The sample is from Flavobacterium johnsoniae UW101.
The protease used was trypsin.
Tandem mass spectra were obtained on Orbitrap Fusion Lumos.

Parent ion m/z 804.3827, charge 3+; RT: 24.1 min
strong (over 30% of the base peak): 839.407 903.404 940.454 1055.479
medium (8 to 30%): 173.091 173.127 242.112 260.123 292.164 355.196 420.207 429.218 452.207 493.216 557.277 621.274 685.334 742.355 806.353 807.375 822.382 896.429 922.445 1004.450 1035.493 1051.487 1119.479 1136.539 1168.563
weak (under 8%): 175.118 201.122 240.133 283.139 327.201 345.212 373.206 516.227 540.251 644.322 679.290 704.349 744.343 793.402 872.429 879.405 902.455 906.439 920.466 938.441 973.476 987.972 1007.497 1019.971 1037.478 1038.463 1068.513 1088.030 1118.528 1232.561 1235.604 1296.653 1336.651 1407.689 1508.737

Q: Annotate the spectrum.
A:
175.118,y1
493.216,y5
621.274,y6
806.353,y8
903.404,y9
452.207,y9²⁺
1004.450,y10
1119.479,y11
1232.561,y12
938.441,y17²⁺
1019.971,y18²⁺
173.091,b2
260.123,b3
373.206,b4
793.402,b7
922.445,b8
1051.487,b9
1407.689,b12
704.349,b12²⁺
1508.737,b13
429.218,y5-CH4SO
557.277,y6-CH4SO
685.334,y7-CH4SO
742.355,y8-CH4SO
839.407,y9-CH4SO
420.207,y9-CH4SO²⁺
940.454,y10-CH4SO
1055.479,y11-CH4SO
1168.563,y12-CH4SO
1296.653,y13-CH4SO
906.439,y17-CH4SO²⁺
987.972,y18-CH4SO²⁺
242.112,b3-H2O
355.196,b4-H2O
345.212,a4
283.139,int(PGQ)
516.227,int(KEEE)

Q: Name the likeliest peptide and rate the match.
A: TASIYKEEEKLDTPGQQGGGM[Oxidation]R
How sure: near certain, 99%
Other candidates: nothing close